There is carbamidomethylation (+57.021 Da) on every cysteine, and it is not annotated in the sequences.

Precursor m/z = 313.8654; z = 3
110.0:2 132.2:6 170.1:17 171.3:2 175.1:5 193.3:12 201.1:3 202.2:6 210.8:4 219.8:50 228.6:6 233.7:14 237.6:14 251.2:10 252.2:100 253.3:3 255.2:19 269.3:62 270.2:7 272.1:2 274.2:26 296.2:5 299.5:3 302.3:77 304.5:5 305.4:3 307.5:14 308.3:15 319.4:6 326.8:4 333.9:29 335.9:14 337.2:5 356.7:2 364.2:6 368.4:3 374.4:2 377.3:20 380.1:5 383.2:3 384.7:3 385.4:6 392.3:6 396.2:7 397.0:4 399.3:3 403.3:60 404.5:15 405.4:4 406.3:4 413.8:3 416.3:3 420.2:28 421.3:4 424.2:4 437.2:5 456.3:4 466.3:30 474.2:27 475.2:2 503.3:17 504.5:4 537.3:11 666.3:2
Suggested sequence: LRPVAEVR
Estimated confidence: almost certain
Also possible: -
PTMs: none; Calculated mass: 938.5661 Da; Precursor mass error: +8.7 ppm; Cleavages seen: 6 of 7; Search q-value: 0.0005; Measured neutral mass: 938.574 Da
Peak annotations: y1 +R = 175.1, y2 +V = 274.2, y3 +E = 403.3, y4 +A = 474.2, y4^2 = 237.6, y6^2 +PV = 335.9, y7^2 +R = 413.8, b4 = 466.3, b4^2 = 233.7, b5 +A = 537.3, b5^2 = 269.3, b6 +E = 666.3, b6^2 = 333.9, b7^2 +V = 383.2, b2-18 = 252.2, y4 13C = 475.2

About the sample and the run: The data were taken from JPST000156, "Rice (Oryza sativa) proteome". Sample organism: Oryza sativa. Sample details: material: undifferentiated cultured cells; extract: tryptic digest; fraction: IEF fraction 5. The peptides result from digestion with trypsin. For these measurements the instrument was LTQ Orbitrap. Fragment tolerance: 0.5 m/z.